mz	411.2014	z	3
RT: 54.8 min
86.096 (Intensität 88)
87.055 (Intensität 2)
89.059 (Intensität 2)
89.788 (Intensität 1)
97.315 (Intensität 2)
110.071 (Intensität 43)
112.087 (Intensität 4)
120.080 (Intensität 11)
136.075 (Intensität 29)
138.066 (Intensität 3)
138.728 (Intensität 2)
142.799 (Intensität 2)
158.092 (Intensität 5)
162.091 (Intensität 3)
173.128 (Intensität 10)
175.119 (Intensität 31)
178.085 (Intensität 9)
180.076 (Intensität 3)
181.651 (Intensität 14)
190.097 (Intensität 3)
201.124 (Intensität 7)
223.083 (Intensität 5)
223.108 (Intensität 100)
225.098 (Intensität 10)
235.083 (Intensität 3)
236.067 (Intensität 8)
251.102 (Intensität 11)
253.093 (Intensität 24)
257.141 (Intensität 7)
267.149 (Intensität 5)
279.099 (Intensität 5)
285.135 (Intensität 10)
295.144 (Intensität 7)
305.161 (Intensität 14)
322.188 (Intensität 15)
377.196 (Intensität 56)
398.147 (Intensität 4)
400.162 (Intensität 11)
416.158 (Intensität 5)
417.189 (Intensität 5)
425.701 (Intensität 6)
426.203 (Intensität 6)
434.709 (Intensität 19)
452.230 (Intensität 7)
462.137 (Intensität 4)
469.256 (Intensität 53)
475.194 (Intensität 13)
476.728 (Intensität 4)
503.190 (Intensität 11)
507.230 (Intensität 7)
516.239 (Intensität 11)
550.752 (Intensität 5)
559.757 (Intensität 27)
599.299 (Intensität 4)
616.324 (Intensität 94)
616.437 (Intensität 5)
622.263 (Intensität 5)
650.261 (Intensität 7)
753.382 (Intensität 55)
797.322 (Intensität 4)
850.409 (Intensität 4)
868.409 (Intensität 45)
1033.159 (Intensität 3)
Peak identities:
y1 175.12
y2 322.19
y3 469.26
y4 616.32
y5 753.38
y5^2 377.20
y6 868.41
y6^2 434.71
y7^2 516.24
y8^2 559.76
b2 201.12
y1-NH3 158.09
y2-NH3 305.16
y3-NH3 452.23
y4-NH3 599.30
y6-H2O^2 425.70
y7-H2O^2 507.23
y8-H2O^2 550.75
a2 173.13
int(SY-CO) 223.11
int(DH-CO) 225.10
int(SY) 251.10
int(DH) 253.09
int(HF-CO) 257.14
int(FF-CO) 267.15
int(YD) 279.10
int(HF) 285.14
int(FF) 295.14
int(DHF) 400.16
int(YDH) 416.16
int(SYDH) 503.19
imm(L/I) 86.10
imm(H) 110.07
imm(R-NH3) 112.09
imm(F) 120.08
imm(Y) 136.08
y6-H2O^2 iso1 426.20
Putative peptide: ISYDHFFFR [99%]
Mods: none | Calculated monoisotopic mass: 1230.5822 Da | Share of listed intensity explained: 88% | Bonds covered: 8 of 8 | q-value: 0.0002 | Observed mass: 1230.582 Da

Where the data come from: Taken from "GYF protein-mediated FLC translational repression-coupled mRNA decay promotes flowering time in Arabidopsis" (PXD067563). Source organism: Arabidopsis thaliana. The sample: material: seedlings; time: 1 week old; genotype: gyf-1 complemented with pGYF1-GYF1-GFP; treatment: GFP-Trap pull-down; extract: GFP-Trap immunoprecipitate, on-bead digest. Enzymatic digestion was performed using trypsin. The mass spectrometer used was Orbitrap Eclipse, with HCD as the fragmentation method.